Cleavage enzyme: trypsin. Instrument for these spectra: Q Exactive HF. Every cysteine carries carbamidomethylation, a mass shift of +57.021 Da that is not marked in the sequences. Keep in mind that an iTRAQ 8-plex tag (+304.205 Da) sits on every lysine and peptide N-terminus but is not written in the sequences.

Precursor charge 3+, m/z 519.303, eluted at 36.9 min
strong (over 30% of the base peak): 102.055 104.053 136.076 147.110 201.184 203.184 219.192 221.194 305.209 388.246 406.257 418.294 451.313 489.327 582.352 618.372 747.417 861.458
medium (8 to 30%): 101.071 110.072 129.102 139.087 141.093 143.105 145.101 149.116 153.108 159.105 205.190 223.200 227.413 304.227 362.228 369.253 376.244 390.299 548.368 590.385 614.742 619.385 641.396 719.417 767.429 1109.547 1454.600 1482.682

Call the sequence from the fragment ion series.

The uncharged mass of the precursor at m/z 519.303 (3+) is 1554.887 Da.

Take a proton (1.007) as the start and read the b series from the N-terminus:
b1 418.294: +417.287 = L/I with the terminal +304.21
b2 489.327: +71.033 = A
b3 618.372: +129.045 = E
b4 747.417: +129.045 = E
b5 861.458: +114.041 = N
The last b ion falls 676.43 short of MH+ minus water, which corresponds to a stretch that the mass alone does not identify

So far the sequence reads LAEEN<676.43>, with masses in place of the unread parts. Read L as L or I.

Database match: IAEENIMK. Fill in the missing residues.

676.43: IMK(itraq8), 676.425 by calculation
Total: 1554.890 Da calculated, 1554.887 Da from the precursor.

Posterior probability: 99%
Ion assignments:
451.31 → y1
582.35 → y2
418.29 → b1
489.33 → b2
618.37 → b3
747.42 → b4
861.46 → b5
390.30 → a1
590.39 → a3
719.42 → a4
102.06 → immonium E
104.05 → immonium M
305.21 → whole tag